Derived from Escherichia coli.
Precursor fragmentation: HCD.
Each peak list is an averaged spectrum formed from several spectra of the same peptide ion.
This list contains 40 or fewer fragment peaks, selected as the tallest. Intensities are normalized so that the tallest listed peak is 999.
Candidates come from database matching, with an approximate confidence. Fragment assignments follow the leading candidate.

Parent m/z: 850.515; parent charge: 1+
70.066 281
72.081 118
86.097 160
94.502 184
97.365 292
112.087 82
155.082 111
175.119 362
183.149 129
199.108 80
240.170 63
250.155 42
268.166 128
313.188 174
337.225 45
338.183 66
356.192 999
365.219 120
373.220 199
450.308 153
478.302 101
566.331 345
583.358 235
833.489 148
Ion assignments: 175.119 y1, 373.220 y3, 583.358 y5, 155.082 b2, 268.166 b3, 365.219 b4, 478.302 b5, 566.331 y5-17, 240.170 a3, 337.225 a4, 450.308 a5, 833.489 parent-17, 199.108 int(PT), 70.066 immonium P, 86.097 immonium L/I, 112.087 immonium R-17
Interpretation: GPIPLPTR [near certain]
Modifications: none
Formula: C39H67N11O10
Theoretical neutral mass: 849.5072 Da
Share of listed intensity explained: 57%
Backbone bonds with an ion: 5 of 7
Protein match: Small ribosomal subunit protein uS10 (rpsJ, P0A7R5)
Residues: 38-45
Residues the ladder does not order: G1-P2, P6-T7